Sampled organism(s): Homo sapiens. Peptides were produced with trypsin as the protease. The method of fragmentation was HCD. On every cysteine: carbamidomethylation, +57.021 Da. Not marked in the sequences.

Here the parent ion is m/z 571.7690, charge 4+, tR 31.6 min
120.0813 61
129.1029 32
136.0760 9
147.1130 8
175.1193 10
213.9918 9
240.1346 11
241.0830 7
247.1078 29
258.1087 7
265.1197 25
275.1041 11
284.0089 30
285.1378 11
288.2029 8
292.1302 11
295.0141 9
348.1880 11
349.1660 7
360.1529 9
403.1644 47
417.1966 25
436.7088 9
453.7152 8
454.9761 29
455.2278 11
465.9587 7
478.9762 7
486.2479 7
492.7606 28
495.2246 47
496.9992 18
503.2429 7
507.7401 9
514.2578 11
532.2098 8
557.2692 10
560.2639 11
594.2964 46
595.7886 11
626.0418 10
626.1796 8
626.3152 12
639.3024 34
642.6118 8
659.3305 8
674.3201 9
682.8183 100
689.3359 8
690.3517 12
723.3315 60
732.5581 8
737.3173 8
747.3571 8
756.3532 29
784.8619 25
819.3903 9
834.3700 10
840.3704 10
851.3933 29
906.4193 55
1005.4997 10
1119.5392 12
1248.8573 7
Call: EKNTNQGFSSANVSEEEERK isolated at M+1
Chance of being right: 0.90
Modified residues: none
Molecular formula: C92H147N29O39
Calculated mass: 2282.0411 Da
Bonds covered: 11 of 19
Protein match: Uncharacterized protein C19orf44 (C19orf44, Q9H6X5)
Assignments:
120.0813 61 immonium F
129.1029 32 y1-H2O
136.0760 9 ?
147.1130 8 y1
175.1193 10 ?
213.9918 9 ?
240.1346 11 b2-H2O
241.0830 7 ?
247.1078 29 ?
258.1087 7 ?
265.1197 25 ?
275.1041 11 ?
284.0089 30 ?
285.1378 11 b5-H2O 2+
288.2029 8 ?
292.1302 11 int GFS
295.0141 9 ?
348.1880 11 ?
349.1660 7 b6-H2O 2+
360.1529 9 int SSAN
403.1644 47 ?
417.1966 25 ?
436.7088 9 ?
453.7152 8 y7 2+
454.9761 29 ?
455.2278 11 b4-H2O
465.9587 7 ?
478.9762 7 ?
486.2479 7 ?
492.7606 28 ?
495.2246 47 b9-NH3 2+
496.9992 18 ?
503.2429 7 y8 2+
507.7401 9 ?
514.2578 11 ?
532.2098 8 ?
557.2692 10 ?
560.2639 11 y9 2+
594.2964 46 ?
595.7886 11 y10 2+
626.0418 10 ?
626.1796 8 ?
626.3152 12 ?
639.3024 34 y11 2+
642.6118 8 ?
659.3305 8 ?
674.3201 9 ?
682.8183 100 y12 2+
689.3359 8 b13 2+
690.3517 12 y5
723.3315 60 ?
732.5581 8 ?
737.3173 8 ?
747.3571 8 y13-H2O 2+
756.3532 29 y13 2+
784.8619 25 y14 2+
819.3903 9 y6
834.3700 10 ?
840.3704 10 y15-NH3 2+
851.3933 29 ?
906.4193 55 y7
1005.4997 10 y8
1119.5392 12 y9
1248.8573 7 ?